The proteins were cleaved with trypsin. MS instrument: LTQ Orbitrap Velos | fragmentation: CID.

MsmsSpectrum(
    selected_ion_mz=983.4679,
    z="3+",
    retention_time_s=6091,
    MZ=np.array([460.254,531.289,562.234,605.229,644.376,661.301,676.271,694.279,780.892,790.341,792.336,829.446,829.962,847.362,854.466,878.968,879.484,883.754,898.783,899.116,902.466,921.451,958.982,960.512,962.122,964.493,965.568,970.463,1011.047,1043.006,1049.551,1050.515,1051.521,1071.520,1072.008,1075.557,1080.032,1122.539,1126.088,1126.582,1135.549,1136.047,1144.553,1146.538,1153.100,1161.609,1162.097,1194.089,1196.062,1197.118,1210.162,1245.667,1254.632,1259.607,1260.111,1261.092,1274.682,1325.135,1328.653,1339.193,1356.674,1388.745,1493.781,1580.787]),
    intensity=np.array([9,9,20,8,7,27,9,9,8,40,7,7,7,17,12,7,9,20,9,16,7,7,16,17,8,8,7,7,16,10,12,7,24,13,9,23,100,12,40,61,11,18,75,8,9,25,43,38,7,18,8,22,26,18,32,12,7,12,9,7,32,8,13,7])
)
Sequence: DAIMMVEGQGNEISEETFLSAIDLAHK, strong
Molecular formula: C126H202N32O45S2; Calculated monoisotopic mass: 2947.3943 Da; Precursor error: -4.2 ppm; Backbone bonds with an ion: 10 of 26; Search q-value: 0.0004; Observed mass: 2947.382 Da; Order not shown by the fragments: D1-A2, Q9-G10, N11-I13, S14-L19, S20-K27
Peak labels: 854.466 y8 | 780.892 y14++ | 958.982 y17++ | 1051.521 y19++ | 1080.032 y20++ | 1144.553 y21++ | 1194.089 y22++ | 1259.607 y23++ | 1325.135 y24++ | 883.754 y24+++ | 921.451 y25+++ | 562.234 b5 | 661.301 b6 | 790.341 b7 | 847.362 b8 | 1043.006 y19-NH3++ | 1071.520 y20-NH3++ | 1135.549 y21-H2O++ | 1136.047 y21-NH3++ | 1260.111 y23++ iso1